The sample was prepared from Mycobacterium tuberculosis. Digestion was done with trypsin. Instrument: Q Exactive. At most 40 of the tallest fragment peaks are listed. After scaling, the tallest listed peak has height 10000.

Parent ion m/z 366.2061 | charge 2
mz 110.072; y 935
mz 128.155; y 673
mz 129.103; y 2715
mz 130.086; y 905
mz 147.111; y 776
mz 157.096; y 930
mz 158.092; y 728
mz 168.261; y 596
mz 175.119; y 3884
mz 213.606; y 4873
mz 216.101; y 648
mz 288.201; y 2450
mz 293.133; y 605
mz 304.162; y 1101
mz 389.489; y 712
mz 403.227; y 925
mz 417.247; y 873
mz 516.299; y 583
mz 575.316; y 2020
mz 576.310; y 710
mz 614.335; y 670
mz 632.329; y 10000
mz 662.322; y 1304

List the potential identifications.
1. VGGTELR | very strong

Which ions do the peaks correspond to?
y_1 +R = 175.12; y_2 +L = 288.20; y_3 +E = 417.25; y_5 +GT = 575.32; y_6 +G = 632.33; b_2 +VG = 157.10; y_1-NH3 = 158.09; y_6-H2O = 614.34; a_2 = 129.10

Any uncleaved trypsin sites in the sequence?
Missed cleavages: none.

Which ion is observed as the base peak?
m/z: 632.329 | Ion: y_6 | Description: the last 6 residues (GGTELR), charge 1+

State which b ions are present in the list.
b2.